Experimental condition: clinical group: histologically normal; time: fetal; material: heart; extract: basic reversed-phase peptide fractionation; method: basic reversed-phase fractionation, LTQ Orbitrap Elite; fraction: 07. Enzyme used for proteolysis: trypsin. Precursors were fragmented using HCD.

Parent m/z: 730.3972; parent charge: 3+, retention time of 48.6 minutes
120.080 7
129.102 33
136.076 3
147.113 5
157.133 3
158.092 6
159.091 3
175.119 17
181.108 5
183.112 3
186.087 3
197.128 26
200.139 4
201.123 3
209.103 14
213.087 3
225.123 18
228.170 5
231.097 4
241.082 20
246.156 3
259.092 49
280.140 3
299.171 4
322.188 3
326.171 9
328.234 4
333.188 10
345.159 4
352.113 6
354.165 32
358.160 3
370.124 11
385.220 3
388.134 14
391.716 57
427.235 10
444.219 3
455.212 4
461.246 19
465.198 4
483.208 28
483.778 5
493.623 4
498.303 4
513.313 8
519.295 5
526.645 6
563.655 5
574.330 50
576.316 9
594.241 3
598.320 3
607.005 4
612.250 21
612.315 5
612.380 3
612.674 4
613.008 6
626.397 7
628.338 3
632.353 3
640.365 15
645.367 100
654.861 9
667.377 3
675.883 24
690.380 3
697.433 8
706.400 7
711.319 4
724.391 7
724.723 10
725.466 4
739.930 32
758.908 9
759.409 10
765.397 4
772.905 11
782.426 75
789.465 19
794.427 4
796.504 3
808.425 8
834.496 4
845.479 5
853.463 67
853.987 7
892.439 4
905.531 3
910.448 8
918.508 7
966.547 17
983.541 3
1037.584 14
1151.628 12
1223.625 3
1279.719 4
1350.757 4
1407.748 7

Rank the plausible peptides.
[-17.0265]-QLEEEVKAKNALAHALQSAR
How sure: very high
Alternatives: none close

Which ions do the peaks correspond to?
645.367 is y6, 782.426 is y7, 853.463 is y8, 391.716 is y7²⁺, 574.330 is y5, 259.092 is internal EE, 739.930 is y14²⁺, 354.165 is b3, 483.208 is b4, 197.128 is a2, 675.883 is y13²⁺, 612.250 is b5, 241.082 is internal EE-H2O, 789.465 is y15²⁺, 461.246 is y4, 225.123 is b2, 175.119 is y1, 966.547 is y9, 640.365 is y12²⁺, 1037.584 is y10, 388.134 is internal EEE, 209.103 is internal AH, 1151.628 is y11, 370.124 is internal EEE-H2O, 772.905 is b14²⁺, 724.723 is p-NH3³⁺, 427.235 is y8²⁺, 333.188 is y3, 326.171 is a3, 576.316 is y11²⁺, 910.448 is b8, 808.425 is b15²⁺, 853.987 is y16²⁺, 1407.748 is b13, 724.391 is p-H2O³⁺, 918.508 is y17²⁺, 158.092 is y1-NH3, 613.008 is y17³⁺ 13C, 845.479 is y16-NH3²⁺, 519.295 is y10²⁺, 228.170 is internal VK, 181.108 is internal AH-CO, 612.315 is b11²⁺, 483.778 is y9²⁺, 200.139 is internal KA, 465.198 is b4-H2O, 711.319 is b6, 328.234 is internal KAK, 892.439 is b8-H2O, 612.674 is y17³⁺, 231.097 is internal EE-CO, 1279.719 is y12, 299.171 is internal NAL, 1350.757 is y13, 765.397 is y7-NH3, 455.212 is a4, 280.140 is internal AHA, 594.241 is b5-H2O, 246.156 is y2, 1223.625 is b11, 358.160 is internal EEV, 186.087 is internal NA, 385.220 is internal AKNA, 444.219 is y4-NH3, 628.338 is y6-NH3, 322.188 is internal LAH